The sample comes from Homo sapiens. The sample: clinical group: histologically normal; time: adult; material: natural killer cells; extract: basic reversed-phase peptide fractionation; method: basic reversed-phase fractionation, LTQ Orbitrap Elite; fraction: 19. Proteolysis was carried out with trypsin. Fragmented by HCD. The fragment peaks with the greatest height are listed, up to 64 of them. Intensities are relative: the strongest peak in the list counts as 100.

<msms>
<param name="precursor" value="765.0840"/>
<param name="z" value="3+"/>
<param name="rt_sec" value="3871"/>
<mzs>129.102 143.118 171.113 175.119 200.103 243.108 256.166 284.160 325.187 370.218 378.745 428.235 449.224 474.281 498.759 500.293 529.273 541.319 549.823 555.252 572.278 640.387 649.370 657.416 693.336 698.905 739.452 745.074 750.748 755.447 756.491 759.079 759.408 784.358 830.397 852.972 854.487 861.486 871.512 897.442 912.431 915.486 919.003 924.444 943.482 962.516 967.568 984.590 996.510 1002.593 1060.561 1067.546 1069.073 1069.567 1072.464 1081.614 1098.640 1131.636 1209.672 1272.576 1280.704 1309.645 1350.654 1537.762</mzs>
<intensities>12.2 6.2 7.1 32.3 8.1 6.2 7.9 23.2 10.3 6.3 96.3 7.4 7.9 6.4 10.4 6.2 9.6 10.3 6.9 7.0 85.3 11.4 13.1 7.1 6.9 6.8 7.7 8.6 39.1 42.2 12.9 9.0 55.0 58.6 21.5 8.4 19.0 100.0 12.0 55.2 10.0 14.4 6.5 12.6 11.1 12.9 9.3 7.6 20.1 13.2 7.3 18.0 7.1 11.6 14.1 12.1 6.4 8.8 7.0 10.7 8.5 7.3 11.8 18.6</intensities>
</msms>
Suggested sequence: (+43.01)-GLRSDPDLVAQNIDVVLNRR (prob. 0.99)
PTMs: carbamylation on the N-terminus
Calculated monoisotopic mass: 2292.2298 Da
Precursor mass error: +0.1 ppm
Matched intensity: 74%
Taxon: Homo sapiens
Observed mass: 2292.230 Da
Peaks accounted for: 143.118 is int. VA-CO | 171.113 is int. VA | 175.119 is y1 | 200.103 is int. AQ | 243.108 is int. QN | 370.218 is b3 | 378.745 is y6^2 | 428.235 is y3-NH3 | 449.224 is b8^2 | 498.759 is b9^2 | 541.319 is y4-NH3 | 549.823 is y9^2 | 555.252 is b5-NH3 | 572.278 is b5 | 640.387 is y5-NH3 | 649.370 is y11^2 | 657.416 is y5 | 698.905 is y12^2 | 739.452 is y6-NH3 | 755.447 is y13^2 | 759.079 is parent-H2O^3 | 759.408 is parent-NH3^3 | 784.358 is b7 | 852.972 is y15-NH3^2 | 854.487 is y7-NH3 | 861.486 is y15^2 | 871.512 is y7 | 897.442 is b8 | 919.003 is y16^2 | 962.516 is y17^2 | 967.568 is y8-NH3 | 984.590 is y8 | 996.510 is b9 | 1067.546 is b10 | 1081.614 is y9-NH3 | 1098.640 is y9 | 1209.672 is y10-NH3 | 1280.704 is y11-NH3 | 1309.645 is b12 | 1537.762 is b14